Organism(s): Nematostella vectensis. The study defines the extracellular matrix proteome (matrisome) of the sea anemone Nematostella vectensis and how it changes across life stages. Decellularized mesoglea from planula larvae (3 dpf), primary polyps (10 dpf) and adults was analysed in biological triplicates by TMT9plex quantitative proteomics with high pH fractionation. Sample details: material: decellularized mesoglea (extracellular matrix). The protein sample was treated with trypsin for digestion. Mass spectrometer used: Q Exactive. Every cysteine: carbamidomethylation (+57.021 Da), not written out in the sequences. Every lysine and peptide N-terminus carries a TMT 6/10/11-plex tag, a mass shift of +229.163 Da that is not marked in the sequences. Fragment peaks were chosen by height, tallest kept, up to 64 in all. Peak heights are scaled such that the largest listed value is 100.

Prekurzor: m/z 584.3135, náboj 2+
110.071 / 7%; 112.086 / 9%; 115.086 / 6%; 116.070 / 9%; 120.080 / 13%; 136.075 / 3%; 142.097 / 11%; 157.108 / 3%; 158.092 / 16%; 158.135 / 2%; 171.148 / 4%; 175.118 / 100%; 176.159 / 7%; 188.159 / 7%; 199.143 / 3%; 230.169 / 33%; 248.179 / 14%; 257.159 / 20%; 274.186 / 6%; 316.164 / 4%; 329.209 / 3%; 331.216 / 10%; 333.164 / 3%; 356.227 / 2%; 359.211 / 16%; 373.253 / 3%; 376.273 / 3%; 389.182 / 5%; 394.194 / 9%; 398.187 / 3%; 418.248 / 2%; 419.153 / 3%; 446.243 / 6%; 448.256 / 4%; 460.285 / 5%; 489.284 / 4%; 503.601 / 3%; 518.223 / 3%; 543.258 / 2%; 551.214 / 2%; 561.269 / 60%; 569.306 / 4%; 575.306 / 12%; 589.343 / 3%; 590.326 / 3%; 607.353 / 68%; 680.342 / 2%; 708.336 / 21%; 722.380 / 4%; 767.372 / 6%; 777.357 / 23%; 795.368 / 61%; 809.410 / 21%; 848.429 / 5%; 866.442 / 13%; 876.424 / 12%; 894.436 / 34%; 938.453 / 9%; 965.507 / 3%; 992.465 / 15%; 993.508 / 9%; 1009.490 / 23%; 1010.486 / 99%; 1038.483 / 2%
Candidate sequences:
- ESDFSVVR (confidence 0.99)
Chemical formula: C48[13C]4H83N12[15N]O17
Calculated monoisotopic mass: 1166.6134 Da
Mass error: -0.9 ppm
Share of listed intensity explained: 69%
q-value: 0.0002
Taxon: Nematostella vectensis
Precursor neutral mass: 1166.612 Da
Order not shown by the fragments: none
Matched peaks:
110.071 / 7% (?); 112.086 / 9% (imm R-17); 115.086 / 6% (?); 116.070 / 9% (?); 120.080 / 13% (imm F); 136.075 / 3% (?); 142.097 / 11% (?); 157.108 / 3% (y1-18); 158.092 / 16% (y1-17); 158.135 / 2% (?); 171.148 / 4% (internal VV-28); 175.118 / 100% (y1); 176.159 / 7% (?); 188.159 / 7% (?); 199.143 / 3% (internal VV); 230.169 / 33% (intact tag); 248.179 / 14% (?); 257.159 / 20% (y2-17); 274.186 / 6% (y2); 316.164 / 4% (?); 329.209 / 3% (?); 331.216 / 10% (a1); 333.164 / 3% (?); 356.227 / 2% (y3-17); 359.211 / 16% (b1); 373.253 / 3% (y3); 376.273 / 3% (?); 389.182 / 5% (?); 394.194 / 9% (?); 398.187 / 3% (?); 418.248 / 2% (a2); 419.153 / 3% (?); 446.243 / 6% (b2); 448.256 / 4% (?); 460.285 / 5% (y4); 489.284 / 4% (?); 503.601 / 3% (?); 518.223 / 3% (?); 543.258 / 2% (b3-18); 551.214 / 2% (?); 561.269 / 60% (b3); 569.306 / 4% (?); 575.306 / 12% (parent-18^2); 589.343 / 3% (y5-18); 590.326 / 3% (y5-17); 607.353 / 68% (y5); 680.342 / 2% (a4); 708.336 / 21% (b4); 722.380 / 4% (y6); 767.372 / 6% (a5); 777.357 / 23% (b5-18); 795.368 / 61% (b5); 809.410 / 21% (y7); 848.429 / 5% (?); 866.442 / 13% (a6); 876.424 / 12% (b6-18); 894.436 / 34% (b6); 938.453 / 9% (?); 965.507 / 3% (a7); 992.465 / 15% (?); 993.508 / 9% (b7); 1009.490 / 23% (?); 1010.486 / 99% (?); 1038.483 / 2% (?)